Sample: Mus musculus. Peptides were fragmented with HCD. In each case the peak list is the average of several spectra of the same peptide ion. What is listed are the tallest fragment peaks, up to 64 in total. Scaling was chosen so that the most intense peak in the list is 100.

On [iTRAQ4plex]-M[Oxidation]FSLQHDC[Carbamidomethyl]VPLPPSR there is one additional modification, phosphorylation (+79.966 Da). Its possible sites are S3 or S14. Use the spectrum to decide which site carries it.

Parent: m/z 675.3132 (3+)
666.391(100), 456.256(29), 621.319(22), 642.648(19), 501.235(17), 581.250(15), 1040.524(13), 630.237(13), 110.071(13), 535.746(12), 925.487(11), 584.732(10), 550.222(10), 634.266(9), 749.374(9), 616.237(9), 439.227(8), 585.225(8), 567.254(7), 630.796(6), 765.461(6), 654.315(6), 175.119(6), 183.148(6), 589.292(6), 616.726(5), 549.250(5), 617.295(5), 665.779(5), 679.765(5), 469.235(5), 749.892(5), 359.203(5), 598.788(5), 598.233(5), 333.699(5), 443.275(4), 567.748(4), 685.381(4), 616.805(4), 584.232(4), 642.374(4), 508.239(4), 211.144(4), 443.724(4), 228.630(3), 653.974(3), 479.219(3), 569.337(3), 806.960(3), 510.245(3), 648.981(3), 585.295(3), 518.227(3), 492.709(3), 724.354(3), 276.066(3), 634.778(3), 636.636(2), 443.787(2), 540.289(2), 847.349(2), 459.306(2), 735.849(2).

S3, not S14, is consistent with y4 at 456.256, y6 at 666.391 and y9 at 1040.524. The modified residue is S3: [iTRAQ4plex]-M[Oxidation]FS[Phospho]LQHDC[Carbamidomethyl]VPLPPSR.

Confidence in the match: firm
Marked peaks:
175.119,y1
359.203,y3
456.256,y4
228.630,y4^2+
569.337,y5
666.391,y6
333.699,y6^2+
765.461,y7
925.487,y8
1040.524,y9
589.292,y10^2+
847.349,b5
492.709,b6^2+
550.222,b7^2+
630.237,b8^2+
679.765,b9^2+
508.239,b3-H3PO4
621.319,b4-H3PO4
749.374,b5-H3PO4
443.724,b6-H3PO4^2+
501.235,b7-H3PO4^2+
581.250,b8-H3PO4^2+
735.849,b11-H3PO4^2+
642.648,precursor-H3PO4^3+
653.974,precursor-CH4SO^3+
183.148,internal PL-CO
211.144,internal PL
276.066,internal DC[Carbamidomethyl]
110.071,imm(H)
654.315,precursor-CH4SO^3+ M+1